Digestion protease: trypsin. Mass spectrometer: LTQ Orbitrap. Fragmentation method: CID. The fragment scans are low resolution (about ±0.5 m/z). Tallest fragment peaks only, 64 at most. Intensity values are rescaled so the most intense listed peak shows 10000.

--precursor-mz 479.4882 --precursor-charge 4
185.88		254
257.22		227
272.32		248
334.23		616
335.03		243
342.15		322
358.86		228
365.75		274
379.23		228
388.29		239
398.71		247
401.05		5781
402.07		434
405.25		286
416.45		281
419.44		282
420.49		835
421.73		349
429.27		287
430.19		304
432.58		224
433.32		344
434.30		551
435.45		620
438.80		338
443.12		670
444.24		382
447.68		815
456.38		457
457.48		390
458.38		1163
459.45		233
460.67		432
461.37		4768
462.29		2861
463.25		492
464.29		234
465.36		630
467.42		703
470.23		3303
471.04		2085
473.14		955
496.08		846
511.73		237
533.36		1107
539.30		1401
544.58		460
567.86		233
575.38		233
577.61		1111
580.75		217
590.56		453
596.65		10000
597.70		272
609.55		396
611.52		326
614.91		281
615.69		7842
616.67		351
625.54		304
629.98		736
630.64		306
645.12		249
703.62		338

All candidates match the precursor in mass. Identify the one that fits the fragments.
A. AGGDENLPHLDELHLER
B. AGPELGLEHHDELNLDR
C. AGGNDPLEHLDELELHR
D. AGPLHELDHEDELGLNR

The peptide is AGGDENLPHLDELHLER (A). Ion matches (b and y): 17 for A, 6 for B, 13 for C and 7 for D.

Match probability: 99%
Marked peaks:
420.49	y10³⁺
430.19	b5
496.08	y12³⁺
539.30	y13³⁺
577.61	y14³⁺
596.65	y15³⁺
615.69	y16³⁺ or b12-H2O²⁺